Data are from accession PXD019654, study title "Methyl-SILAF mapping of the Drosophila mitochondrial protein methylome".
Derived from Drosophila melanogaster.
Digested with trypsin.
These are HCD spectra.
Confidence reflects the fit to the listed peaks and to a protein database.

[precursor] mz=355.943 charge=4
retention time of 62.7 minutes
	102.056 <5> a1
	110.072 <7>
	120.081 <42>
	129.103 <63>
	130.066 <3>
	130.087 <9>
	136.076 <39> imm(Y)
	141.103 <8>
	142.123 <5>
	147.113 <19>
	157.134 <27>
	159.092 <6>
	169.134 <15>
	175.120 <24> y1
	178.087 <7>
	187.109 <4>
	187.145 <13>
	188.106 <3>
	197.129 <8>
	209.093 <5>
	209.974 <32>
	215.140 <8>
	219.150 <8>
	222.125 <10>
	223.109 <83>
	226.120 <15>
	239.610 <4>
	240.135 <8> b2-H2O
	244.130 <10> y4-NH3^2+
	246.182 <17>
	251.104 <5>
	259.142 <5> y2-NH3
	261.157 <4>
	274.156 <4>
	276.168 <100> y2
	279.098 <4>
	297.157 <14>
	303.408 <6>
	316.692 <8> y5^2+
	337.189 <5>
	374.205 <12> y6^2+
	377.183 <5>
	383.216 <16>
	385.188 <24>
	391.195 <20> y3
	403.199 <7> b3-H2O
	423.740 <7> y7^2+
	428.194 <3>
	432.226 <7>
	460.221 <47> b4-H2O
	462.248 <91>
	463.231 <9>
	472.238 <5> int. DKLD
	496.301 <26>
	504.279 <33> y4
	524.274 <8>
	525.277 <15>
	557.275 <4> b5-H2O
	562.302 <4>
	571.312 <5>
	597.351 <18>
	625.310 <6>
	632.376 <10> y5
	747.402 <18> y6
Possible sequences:
1. EKYGPVDKLDTR | 99%
PTMs: none
Formula: C62H101N17O21
Monoisotopic mass: 1419.7358 Da
Bonds covered: 7 of 11
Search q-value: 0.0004
Order not fixed by the main ion series: E1-P5